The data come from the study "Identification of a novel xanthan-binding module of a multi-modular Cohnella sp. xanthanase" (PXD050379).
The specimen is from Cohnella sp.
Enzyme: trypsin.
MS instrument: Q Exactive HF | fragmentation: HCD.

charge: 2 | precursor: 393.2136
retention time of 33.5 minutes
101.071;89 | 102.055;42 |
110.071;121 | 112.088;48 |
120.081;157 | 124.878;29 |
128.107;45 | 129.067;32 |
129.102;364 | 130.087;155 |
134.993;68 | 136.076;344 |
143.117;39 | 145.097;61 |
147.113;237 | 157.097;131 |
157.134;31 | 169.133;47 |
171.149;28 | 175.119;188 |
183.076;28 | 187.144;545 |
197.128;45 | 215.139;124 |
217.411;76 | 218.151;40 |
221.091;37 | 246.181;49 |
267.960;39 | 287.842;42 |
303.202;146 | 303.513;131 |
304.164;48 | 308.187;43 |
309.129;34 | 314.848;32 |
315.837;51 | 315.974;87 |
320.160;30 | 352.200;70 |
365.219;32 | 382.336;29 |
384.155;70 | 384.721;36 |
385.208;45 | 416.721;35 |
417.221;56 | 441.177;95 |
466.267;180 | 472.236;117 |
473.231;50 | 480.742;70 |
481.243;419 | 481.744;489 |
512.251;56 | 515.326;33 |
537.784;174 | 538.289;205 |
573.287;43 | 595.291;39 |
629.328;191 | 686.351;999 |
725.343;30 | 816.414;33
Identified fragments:
147.113 → y1
246.181 → y2
303.202 → y3
466.267 → y4
629.328 → y5
686.351 → y6
157.097 → b2
320.160 → b3
130.087 → y1-NH3
129.102 → a2
384.155 → int(GYY)
441.177 → int(GYYG)
136.076 → immonium Y
Putative peptide: VGYYGVK 99%
Chemical formula: C38H56N8O10 | Precursor mass error: +0.9 ppm | Matched intensity: 40% | Bond coverage: 6 of 6 | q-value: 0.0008 | Observed mass: 784.413 Da | Residues whose order the peaks leave open: none